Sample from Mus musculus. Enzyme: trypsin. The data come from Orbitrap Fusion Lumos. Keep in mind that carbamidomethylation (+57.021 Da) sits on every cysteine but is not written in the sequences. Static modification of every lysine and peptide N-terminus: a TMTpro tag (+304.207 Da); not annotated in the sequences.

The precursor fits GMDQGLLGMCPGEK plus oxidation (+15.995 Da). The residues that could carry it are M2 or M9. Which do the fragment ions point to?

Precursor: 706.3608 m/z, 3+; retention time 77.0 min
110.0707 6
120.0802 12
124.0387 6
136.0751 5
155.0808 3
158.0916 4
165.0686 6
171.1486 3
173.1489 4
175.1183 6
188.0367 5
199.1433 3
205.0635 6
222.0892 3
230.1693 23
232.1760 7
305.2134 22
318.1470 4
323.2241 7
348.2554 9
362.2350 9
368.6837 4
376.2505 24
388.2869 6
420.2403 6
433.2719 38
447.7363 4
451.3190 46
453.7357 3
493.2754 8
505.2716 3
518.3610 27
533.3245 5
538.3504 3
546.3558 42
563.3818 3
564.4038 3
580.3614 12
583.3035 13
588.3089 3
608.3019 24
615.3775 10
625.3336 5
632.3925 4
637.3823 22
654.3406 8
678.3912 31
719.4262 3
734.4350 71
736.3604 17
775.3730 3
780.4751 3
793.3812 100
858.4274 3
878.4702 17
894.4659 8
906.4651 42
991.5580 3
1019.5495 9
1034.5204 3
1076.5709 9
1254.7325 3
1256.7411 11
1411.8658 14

The answer is M9, corresponding to GMDQGLLGM[+15.9949]CPGEK. ion(s): b3 at 608.3019, b5 at 793.3812 and b6 at 906.4651 | fits: M9 | does not fit: M2.

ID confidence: near certain
Annotation:
b5: 793.38
y4: 734.44
y1: 451.32
b6: 906.47
b3: 608.30
y3: 637.38
tag ion: 305.21
a6: 878.47
b4: 736.36
y2: 580.36
b8: 1076.57
b7: 1019.55
b1: 362.24
y5: 894.47
b2: 493.28
y9-NH3++: 654.34
int. GM[+15.9949]: 205.06
int. LGM[+15.9949]: 318.15
y5++: 447.74
a7: 991.56
b5-H2O: 775.37
y7-CH4SO: 1034.52
int. PG: 155.08